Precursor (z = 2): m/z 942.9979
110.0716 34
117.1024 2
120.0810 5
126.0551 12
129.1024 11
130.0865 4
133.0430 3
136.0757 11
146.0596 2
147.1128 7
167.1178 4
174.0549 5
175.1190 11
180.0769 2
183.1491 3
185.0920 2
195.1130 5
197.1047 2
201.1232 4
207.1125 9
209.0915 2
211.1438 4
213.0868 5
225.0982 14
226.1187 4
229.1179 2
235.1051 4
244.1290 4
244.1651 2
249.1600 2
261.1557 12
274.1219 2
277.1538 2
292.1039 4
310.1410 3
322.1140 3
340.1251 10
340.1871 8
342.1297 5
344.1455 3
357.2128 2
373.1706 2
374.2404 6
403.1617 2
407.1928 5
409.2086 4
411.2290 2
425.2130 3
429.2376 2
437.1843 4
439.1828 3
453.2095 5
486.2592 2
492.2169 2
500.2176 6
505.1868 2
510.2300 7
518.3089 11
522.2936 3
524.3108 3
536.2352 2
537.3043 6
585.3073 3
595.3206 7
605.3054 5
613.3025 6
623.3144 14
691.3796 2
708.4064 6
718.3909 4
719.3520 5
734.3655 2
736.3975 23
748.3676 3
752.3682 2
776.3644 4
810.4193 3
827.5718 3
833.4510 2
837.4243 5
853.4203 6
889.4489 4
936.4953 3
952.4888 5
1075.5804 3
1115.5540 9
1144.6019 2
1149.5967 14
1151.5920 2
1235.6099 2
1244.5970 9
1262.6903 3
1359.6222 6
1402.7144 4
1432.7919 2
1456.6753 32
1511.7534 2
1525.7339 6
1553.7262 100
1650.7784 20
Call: HSDLGLLPLEC[+57.0215]LYLNK
Estimated probability: 99%
Runners-up: none
PTMs: carbamidomethylation on C11 | Formula: C85H137N21O25S | Monoisotopic mass: 1883.9815 Da | Share of listed intensity explained: 41% | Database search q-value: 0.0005 | Precursor neutral mass: 1883.981 Da
Peaks accounted for: 110.07 immonium H, 129.10 y1-H2O, 130.09 y1-NH3, 133.04 immonium C(cam), 136.08 immonium Y, 147.11 y1, 197.10 a2, 225.10 b2, 244.13 y2-NH3, 261.16 y2, 322.11 b3-H2O, 340.13 b3, 340.19 internal PLE, 357.21 y3-NH3, 373.17 internal SDLG, 374.24 y3, 403.16 internal LEC[+57.0215], 425.21 a4, 437.18 internal C[+57.0215]LY, 453.21 b4, 492.22 b5-H2O, 500.22 internal PLEC[+57.0215], 510.23 b5, 537.30 y4, 595.32 a6, 605.31 b6-H2O, 613.30 internal PLEC[+57.0215]L, 623.31 b6, 708.41 a7, 718.39 b7-H2O, 736.40 b7, 776.36 internal PLEC[+57.0215]LY, 810.42 y6, 833.45 b8, 1075.58 b10, 1149.60 y9, 1235.61 b11, 1262.69 y10, 1432.79 y12, 1511.75 b13

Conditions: Organisms in this study: Spodoptera frugiperda and Trichoplusia ni. The sample: strain: Sf21; material: cells; extract: tryptic peptides, high pH reversed-phase prefractionated; method: MaxQuant Andromeda peak list, HCD FTMS. The protease used was trypsin. Note that fragments of known charge are reported as if singly charged.